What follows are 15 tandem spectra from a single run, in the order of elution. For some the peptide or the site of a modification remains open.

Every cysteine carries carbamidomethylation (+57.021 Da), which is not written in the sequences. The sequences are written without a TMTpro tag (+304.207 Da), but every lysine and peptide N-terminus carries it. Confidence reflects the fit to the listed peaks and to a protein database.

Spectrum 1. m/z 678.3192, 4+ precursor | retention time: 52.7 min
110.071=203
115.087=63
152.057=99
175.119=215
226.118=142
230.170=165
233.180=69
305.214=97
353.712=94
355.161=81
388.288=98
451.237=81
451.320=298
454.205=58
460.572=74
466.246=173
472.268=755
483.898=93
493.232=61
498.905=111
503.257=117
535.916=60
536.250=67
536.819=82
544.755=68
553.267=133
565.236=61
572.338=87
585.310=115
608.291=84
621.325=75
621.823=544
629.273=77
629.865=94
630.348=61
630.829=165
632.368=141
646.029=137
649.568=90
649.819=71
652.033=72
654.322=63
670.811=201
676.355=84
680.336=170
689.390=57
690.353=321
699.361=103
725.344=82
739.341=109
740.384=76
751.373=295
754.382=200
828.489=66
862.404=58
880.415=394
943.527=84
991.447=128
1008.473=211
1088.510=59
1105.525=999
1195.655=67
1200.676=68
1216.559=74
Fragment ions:
y1 175.119
y3^2 226.118
y5 680.336
y6 751.373
y7 880.415
y8 1008.473
y9 1105.525
y9^2 553.267
b4^2 353.712
b10^2 670.811
b11^2 739.341
b11^3 493.232
b12^3 535.916
y7-H2O 862.404
y8-NH3 991.447
y9-NH3^2 544.755
y10-NH3 1216.559
y10-H2O^2 608.291
b4-NH3 689.390
b7-H3PO4 943.527
b7-H3PO4^2 472.268
b10-H3PO4^2 621.823
b11-H3PO4^2 690.353
b12-H3PO4^2 754.382
int. PQE 355.161
int. PSDHQ 565.236
imm(H) 110.071
whole tag 305.214
b12^3 isotope 536.250
First choice: SSARPGT[+79.9663]PSDHQPQEATQFER
Reliability: fairly high, 95%

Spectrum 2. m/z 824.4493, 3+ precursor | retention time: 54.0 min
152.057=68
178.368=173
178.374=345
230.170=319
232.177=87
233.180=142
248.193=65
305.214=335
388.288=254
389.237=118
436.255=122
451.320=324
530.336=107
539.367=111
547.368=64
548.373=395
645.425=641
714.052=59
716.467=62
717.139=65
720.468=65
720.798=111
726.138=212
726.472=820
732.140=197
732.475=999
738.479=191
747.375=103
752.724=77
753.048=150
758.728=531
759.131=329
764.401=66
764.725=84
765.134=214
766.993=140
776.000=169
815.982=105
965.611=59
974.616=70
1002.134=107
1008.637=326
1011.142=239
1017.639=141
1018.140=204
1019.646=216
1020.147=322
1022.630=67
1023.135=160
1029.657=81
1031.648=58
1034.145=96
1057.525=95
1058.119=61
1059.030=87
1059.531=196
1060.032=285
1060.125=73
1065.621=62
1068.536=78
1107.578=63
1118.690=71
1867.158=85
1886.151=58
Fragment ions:
y1 451.320
y2 548.373
y3 645.425
y4^2 539.367
b2-H3PO4 530.336
whole tag 305.214
First choice: S[+79.9663]RS[+79.9663]KS[+79.9663]KPPK
Reliability: fairly high, 85%

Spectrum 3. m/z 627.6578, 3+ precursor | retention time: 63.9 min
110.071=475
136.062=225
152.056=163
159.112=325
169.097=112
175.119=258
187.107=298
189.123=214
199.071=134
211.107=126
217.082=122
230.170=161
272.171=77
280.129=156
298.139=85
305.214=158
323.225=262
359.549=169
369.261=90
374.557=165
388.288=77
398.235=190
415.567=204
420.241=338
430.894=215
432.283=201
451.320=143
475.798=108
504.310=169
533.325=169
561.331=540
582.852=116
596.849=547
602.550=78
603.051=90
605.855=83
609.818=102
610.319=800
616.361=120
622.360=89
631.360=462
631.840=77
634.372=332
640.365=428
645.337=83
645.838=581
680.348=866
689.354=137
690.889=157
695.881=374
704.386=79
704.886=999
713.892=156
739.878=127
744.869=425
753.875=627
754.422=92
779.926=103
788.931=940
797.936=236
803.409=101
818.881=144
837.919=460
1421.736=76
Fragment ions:
y2 189.123
b1^2 369.261
b6^2 610.319
b7^2 645.838
b8^2 689.354
b9^2 753.875
b10^2 803.409
b3-H3PO4^2 432.283
b4-H3PO4^2 475.798
b5-H3PO4^2 504.310
b6-H3PO4^2 561.331
b7-H3PO4^2 596.849
b8-H3PO4^2 640.365
b8-H2O^2 680.348
b9-H3PO4^2 704.886
b9-H2O^2 744.869
b10-H3PO4^2 754.422
b11-H3PO4^2 797.936
b11-H2O^2 837.919
int. VS-CO 159.112
int. VS-H2O 169.097
int. VS 187.107
int. SE-H2O 199.071
int. SE 217.082
whole tag 305.214
First choice: KGS[+79.9663]SGNASEVSVA
Reliability: fairly high, 90%
Other candidates: KGSS[+79.9663]GNASEVSVA (very low, 5%)
Same sequence; the site is what is uncertain.

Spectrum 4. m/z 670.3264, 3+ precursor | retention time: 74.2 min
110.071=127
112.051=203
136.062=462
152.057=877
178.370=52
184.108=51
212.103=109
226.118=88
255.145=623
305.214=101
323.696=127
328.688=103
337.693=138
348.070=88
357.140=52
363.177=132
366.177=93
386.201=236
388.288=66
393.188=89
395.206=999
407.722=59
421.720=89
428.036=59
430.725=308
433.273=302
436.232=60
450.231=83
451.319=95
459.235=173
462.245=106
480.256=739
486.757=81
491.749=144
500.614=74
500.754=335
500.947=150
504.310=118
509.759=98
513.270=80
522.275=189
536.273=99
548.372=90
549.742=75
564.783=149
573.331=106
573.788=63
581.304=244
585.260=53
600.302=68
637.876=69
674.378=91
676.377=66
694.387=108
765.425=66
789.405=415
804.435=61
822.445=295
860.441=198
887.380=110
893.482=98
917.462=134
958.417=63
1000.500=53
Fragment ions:
y2 255.145
y4 480.256
y5 581.304
y6 694.387
y7 765.425
y8 822.445
y9 893.482
b1 433.273
b2 504.310
b5 887.380
b6 958.417
y3-NH3 366.177
y4-H2O 462.245
y6-H2O 676.377
y8-H2O 804.435
b3-H3PO4 573.331
b4-H3PO4 674.378
b5-H3PO4 789.405
b6-H3PO4 860.441
b7-H3PO4 917.462
int. PQH 363.177
imm(H) 110.071
whole tag 305.214
First choice: QAS[+79.9663]TDAGTAGALTPQHV
Reliability: fairly high, 90%
Other candidates: QAST[+79.9663]DAGTAGALTPQHV (very low, 5%)
Same sequence; the site is what is uncertain.

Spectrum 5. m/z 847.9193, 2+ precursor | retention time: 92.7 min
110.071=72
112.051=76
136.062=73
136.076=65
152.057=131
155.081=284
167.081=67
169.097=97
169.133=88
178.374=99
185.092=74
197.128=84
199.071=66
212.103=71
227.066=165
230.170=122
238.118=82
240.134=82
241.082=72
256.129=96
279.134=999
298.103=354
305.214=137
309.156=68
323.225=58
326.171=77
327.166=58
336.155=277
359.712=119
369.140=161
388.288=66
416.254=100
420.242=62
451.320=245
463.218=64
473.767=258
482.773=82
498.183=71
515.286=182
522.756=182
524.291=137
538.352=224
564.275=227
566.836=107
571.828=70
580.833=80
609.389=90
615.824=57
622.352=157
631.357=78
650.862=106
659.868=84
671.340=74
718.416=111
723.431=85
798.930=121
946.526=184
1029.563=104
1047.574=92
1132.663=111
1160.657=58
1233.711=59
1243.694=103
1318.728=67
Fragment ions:
y2 279.134
y3 336.155
b6^2 522.756
b4-H3PO4 718.416
b6-H3PO4 946.526
b6-H3PO4^2 473.767
b7-H3PO4 1047.574
b7-H3PO4^2 524.291
b7-H2O^2 564.275
b8-H3PO4 1160.657
b8-H3PO4^2 580.833
b9-H3PO4^2 631.357
b9-H2O^2 671.340
b10-H3PO4 1318.728
b10-H3PO4^2 659.868
precursor-H3PO4^2 798.930
int. TGP-H2O 238.118
int. TGP 256.129
imm(Y) 136.076
whole tag 305.214
First choice: RTSS[+79.9663]LDTITGPY
Reliability: low, 55%
Other candidates: RTS[+79.9663]SLDTITGPY (very low, 30%); RT[+79.9663]SSLDTITGPY (very low, 10%)
Same sequence; the site is what is uncertain.

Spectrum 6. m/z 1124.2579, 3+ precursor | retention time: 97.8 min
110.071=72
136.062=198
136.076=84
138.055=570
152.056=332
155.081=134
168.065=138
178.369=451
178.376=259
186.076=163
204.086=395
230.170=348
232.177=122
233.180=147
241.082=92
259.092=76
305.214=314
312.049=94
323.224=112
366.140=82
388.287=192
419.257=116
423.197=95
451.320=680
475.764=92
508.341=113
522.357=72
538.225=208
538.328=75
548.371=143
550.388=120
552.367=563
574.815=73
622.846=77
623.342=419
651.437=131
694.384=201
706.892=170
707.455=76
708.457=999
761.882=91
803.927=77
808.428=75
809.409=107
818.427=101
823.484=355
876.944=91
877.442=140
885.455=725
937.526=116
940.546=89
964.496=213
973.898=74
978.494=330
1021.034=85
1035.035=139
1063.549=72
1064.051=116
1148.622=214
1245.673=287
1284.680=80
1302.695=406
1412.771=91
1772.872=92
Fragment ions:
y1 451.320
y2 552.367
y3 651.437
y4 708.457
y5 823.484
y6 937.526
y8 1148.622
y8^2 574.815
y9 1245.673
y9^2 623.342
y10 1302.695
b1 419.257
b3 694.384
b4 808.428
b7 1412.771
b7^2 706.892
b10^2 885.455
b11^2 978.494
b12^2 1035.035
b13^2 1063.549
y10-H2O 1284.680
b10-NH3^2 876.944
a2 538.328
int. GP 155.081
int. PPNN 423.197
int. PPNNN[+0.9840] 538.225
whole tag 305.214
b10-NH3^2 isotope 877.442
b13^2 isotope 1064.051
First choice: NFQNGKDQNDWIGPPNNN[+0.9840]GVTK
Reliability: high, 99%

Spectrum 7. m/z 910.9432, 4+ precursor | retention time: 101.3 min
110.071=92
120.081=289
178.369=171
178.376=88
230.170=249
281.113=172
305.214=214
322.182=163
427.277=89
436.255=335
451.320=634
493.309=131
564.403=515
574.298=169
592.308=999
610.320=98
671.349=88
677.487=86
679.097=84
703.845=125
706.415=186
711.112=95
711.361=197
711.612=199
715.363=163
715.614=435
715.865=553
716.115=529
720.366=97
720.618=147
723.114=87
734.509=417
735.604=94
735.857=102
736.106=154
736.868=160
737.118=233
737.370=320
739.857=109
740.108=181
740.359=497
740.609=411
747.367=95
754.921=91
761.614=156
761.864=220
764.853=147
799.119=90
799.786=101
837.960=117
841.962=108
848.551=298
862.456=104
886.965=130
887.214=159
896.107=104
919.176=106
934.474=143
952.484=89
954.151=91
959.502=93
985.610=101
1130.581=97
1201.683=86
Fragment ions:
y1 451.320
y2 564.403
y3 677.487
y4 734.509
y5 848.551
y6 985.610
y6^2 493.309
y8 1201.683
y10^2 706.415
b1 436.255
b3-H3PO4 592.308
imm(H) 110.071
whole tag 305.214
First choice: MSS[+79.9663]PPPS[+79.9663]PQKCPS[+79.9663]PISEHNGLIK
Reliability: low, 55%
Other candidates: MS[+79.9663]SPPPS[+79.9663]PQKCPS[+79.9663]PISEHNGLIK (very low, 10%)
Same sequence; the site is what is uncertain.

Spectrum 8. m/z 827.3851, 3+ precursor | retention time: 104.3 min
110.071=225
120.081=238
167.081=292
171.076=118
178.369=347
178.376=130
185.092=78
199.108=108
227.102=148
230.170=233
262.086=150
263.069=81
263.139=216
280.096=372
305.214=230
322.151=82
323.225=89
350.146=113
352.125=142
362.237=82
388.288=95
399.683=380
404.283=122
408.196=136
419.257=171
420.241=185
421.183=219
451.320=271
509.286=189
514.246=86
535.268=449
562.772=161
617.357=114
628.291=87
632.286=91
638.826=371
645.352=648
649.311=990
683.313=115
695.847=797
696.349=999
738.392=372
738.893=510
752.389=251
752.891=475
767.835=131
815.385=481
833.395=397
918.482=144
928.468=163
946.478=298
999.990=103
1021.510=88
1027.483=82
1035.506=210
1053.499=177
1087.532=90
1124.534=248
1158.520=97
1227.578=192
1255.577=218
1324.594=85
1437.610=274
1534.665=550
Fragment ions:
y2 280.096
y12 1437.610
y13 1534.665
y13^2 767.835
b1 420.241
b2 535.268
b3 649.311
b5 833.395
b6 946.478
b15^2 999.990
b16^2 1035.506
y2-H2O 262.086
b3-NH3 632.286
b5-H2O 815.385
b6-H2O 928.468
a6 918.482
imm(F) 120.081
whole tag 305.214
First choice: DDNPSLPPFERPEAEAMCT
Reliability: high, 99%

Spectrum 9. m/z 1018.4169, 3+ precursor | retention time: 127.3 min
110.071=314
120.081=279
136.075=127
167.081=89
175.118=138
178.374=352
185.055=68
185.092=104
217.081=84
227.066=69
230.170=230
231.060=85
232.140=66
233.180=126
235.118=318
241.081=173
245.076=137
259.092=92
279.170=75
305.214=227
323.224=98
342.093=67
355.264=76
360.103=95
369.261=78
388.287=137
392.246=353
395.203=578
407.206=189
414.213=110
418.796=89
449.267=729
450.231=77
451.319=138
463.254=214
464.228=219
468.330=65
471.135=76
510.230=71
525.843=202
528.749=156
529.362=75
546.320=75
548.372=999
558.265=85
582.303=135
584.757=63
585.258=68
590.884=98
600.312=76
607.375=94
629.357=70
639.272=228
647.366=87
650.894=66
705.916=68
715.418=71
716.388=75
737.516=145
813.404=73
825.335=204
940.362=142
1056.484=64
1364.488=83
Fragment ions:
y2 279.170
y4 463.254
y5 600.312
b1 392.246
b2 449.267
b3 546.320
b4 647.366
y5-H2O 582.303
b4-H2O 629.357
b5-H3PO4 716.388
int. EDD-H2O 342.093
int. EDD 360.103
int. YLH 414.213
imm(H) 110.071
imm(F) 120.081
imm(Y) 136.075
whole tag 305.214
First choice: SGPTS[+79.9663]DNEEEDDEEDGSYLHPSLF
Reliability: low, 55%
Other candidates: SGPTSDNEEEDDEEDGSY[+79.9663]LHPSLF (very low, 25%); SGPTSDNEEEDDEEDGS[+79.9663]YLHPSLF (very low, 10%)
Same sequence; the site is what is uncertain.

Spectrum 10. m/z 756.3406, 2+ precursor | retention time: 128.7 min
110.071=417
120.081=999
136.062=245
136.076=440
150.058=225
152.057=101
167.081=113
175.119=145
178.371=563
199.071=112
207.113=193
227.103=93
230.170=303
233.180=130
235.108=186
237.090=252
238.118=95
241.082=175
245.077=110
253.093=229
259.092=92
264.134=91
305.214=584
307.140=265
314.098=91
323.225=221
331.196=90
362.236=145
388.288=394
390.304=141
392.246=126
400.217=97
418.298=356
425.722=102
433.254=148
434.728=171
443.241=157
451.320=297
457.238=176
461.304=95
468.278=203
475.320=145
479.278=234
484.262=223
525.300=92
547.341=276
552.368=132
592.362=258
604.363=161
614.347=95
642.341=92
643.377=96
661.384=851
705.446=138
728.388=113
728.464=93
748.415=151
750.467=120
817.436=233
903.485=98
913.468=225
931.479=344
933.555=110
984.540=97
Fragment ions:
y1 150.058
y2 237.090
b1 418.298
b2 547.341
b3 604.363
b4 661.384
b5 748.415
b4-H2O 643.377
b6-H3PO4 817.436
b7-H3PO4 931.479
a1 390.304
imm(F) 120.081
whole tag 305.214
First choice: IEGGSS[+79.9663]NVFSM
Reliability: fairly high, 95%

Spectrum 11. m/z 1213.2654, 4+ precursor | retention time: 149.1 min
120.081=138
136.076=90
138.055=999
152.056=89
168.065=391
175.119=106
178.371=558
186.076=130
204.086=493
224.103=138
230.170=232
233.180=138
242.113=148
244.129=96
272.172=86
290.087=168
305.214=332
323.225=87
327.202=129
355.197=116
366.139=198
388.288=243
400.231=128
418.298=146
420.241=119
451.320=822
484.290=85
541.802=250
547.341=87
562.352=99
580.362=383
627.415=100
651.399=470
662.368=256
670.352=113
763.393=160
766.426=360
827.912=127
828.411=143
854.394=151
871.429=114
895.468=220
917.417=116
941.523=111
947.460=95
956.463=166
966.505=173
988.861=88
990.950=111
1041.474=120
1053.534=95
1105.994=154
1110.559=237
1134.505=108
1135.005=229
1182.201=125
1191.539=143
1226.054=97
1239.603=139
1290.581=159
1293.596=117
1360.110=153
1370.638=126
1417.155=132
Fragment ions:
y1 451.320
y2 580.362
y3 651.399
y4 766.426
y5 895.468
y6 966.505
y7 1053.534
y8 1110.559
y9 1239.603
y10 1370.638
b1 418.298
b2 547.341
b3 662.368
b8 1293.596
b11^2 854.394
y2-H2O 562.352
b13-H3PO4^2 917.417
b14-H3PO4^2 990.950
b15-H3PO4^2 1041.474
b16-H3PO4^2 1105.994
b17-H3PO4^2 1134.505
imm(F) 120.081
whole tag 305.214
b17-H3PO4^2 isotope 1135.005
First choice: LEDQMQEDREEGS[+79.9663]FTEGLSEAS[+79.9663]LPS[+79.9663]GLMEGSAEDAEK
Reliability: very low, 35%
Other candidates: LEDQMQEDREEGS[+79.9663]FTEGLS[+79.9663]EAS[+79.9663]LPSGLMEGSAEDAEK (very low, 30%); LEDQMQEDREEGS[+79.9663]FTEGLS[+79.9663]EASLPS[+79.9663]GLMEGSAEDAEK (very low, 30%)
Same sequence; the site is what is uncertain.

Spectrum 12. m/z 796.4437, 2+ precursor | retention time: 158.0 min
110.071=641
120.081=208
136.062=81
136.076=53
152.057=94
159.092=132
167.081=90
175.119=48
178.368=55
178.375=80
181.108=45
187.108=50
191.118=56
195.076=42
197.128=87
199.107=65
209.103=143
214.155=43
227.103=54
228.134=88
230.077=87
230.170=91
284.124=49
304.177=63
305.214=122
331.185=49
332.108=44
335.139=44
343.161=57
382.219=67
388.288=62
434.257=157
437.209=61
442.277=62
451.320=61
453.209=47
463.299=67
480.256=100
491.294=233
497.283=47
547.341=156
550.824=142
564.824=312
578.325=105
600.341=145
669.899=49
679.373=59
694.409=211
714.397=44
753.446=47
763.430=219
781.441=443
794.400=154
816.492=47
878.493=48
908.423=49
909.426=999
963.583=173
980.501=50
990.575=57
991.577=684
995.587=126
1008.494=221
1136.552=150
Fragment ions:
y6 714.397
b1 434.257
b2 547.341
b3 694.409
b4 781.441
b5 878.493
b6 991.577
b7^2 564.824
b8^2 600.341
b4-H2O 763.430
a4 753.446
a6 963.583
imm(H) 110.071
imm(F) 120.081
whole tag 305.214
First choice: ELFSPLHALNF
Reliability: high, 99%

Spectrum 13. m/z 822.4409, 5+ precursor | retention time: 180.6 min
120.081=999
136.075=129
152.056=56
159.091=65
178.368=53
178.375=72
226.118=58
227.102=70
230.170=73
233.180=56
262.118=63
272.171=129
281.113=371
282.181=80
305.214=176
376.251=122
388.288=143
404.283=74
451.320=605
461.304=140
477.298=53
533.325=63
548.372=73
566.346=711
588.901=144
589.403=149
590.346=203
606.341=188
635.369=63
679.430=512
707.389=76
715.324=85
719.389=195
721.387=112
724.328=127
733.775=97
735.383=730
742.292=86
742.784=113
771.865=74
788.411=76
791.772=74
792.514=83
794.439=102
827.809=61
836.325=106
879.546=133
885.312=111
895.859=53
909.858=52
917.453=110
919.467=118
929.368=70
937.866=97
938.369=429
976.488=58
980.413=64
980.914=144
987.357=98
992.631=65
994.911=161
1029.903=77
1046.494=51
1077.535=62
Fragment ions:
y1 451.320
y2 566.346
y3 679.430
y4 792.514
y5 879.546
y6 992.631
b1 376.251
b2 477.298
b3 606.341
b4 735.383
b6 919.467
b7 976.488
b8 1077.535
a4 707.389
int. KSD 635.369
whole tag 305.214
First choice: ATEEPSGTGS[+79.9663]DELIKSDQVN[+0.9840]GVLVLSLLDK
Reliability: fairly high, 85%

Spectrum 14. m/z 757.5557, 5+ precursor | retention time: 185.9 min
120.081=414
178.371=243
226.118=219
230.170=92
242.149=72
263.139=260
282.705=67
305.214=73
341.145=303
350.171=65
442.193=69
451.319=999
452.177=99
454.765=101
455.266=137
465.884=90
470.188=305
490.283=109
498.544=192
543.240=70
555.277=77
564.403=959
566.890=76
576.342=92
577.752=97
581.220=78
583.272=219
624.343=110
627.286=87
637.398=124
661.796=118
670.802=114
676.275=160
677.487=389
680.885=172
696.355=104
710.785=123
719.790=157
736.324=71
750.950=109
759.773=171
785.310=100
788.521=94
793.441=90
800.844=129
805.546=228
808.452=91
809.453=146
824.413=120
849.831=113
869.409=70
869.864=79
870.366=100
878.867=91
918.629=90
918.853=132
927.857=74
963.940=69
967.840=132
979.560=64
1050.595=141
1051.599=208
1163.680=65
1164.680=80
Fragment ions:
y1 451.319
y2 564.403
y2^2 282.705
y3 677.487
y4 805.546
y5 918.629
y10^2 750.950
b2 576.342
y4-NH3 788.521
b6-H3PO4^2 543.240
b8-H3PO4^2 676.275
b9-H3PO4^2 719.790
b9-H2O^2 759.773
b10-H3PO4^2 785.310
b11-H3PO4^2 849.831
int. PQD 341.145
int. EPQD 470.188
int. PQDEL 583.272
int. PQDELL 696.355
whole tag 305.214
First choice: RDS[+79.9663]ICS[+79.9663]S[+79.9663]VSMESSLAEPQDELLQILK
Reliability: medium, 80%
Other candidates: RDS[+79.9663]ICS[+79.9663]SVS[+79.9663]MESSLAEPQDELLQILK (very low, 5%)
Same sequence; the site is what is uncertain.

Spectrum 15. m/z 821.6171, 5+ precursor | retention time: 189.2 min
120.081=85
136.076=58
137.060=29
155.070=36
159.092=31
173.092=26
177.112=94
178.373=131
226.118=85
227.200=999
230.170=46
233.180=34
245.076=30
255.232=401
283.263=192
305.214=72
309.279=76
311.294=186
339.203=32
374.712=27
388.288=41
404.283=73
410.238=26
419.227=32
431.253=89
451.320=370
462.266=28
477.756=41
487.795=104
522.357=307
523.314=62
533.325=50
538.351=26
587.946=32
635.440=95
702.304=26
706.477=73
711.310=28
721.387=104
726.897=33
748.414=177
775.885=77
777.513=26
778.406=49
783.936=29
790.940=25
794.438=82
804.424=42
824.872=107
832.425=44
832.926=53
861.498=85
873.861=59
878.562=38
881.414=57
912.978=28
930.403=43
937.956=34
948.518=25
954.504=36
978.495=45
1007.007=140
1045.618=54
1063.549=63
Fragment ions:
y1 451.320
y2 522.357
y3 635.440
y4 706.477
y5 777.513
y6 878.562
b5 954.504
b5^2 477.756
b12^2 873.861
b13^2 930.403
b10-H3PO4^2 711.310
b12-H3PO4^2 824.872
b13-H3PO4^2 881.414
b14-H3PO4^2 937.956
int. PQL 339.203
int. PQLA 410.238
whole tag 305.214
First choice: RLS[+79.9663]NVS[+79.9663]SSGS[+79.9663]INLLESPQLATLAEDVTAALAK
Reliability: very low, 15%
Other candidates: RLS[+79.9663]NVSS[+79.9663]SGS[+79.9663]INLLESPQLATLAEDVTAALAK (very low, 15%); RLS[+79.9663]NVS[+79.9663]S[+79.9663]SGSINLLESPQLATLAEDVTAALAK (very low, 15%); RLS[+79.9663]NVS[+79.9663]SS[+79.9663]GSINLLESPQLATLAEDVTAALAK (very low, 15%)
Same sequence; the site is what is uncertain.

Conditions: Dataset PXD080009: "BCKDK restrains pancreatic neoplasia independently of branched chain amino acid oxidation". This one is from Mus musculus. Sample details: material: pancreas tissue; extract: phosphopeptide enrichment (Fe-NTA). Proteins were subjected to digestion with trypsin. Fragment spectra were generated by HCD and measured on Orbitrap Fusion Lumos.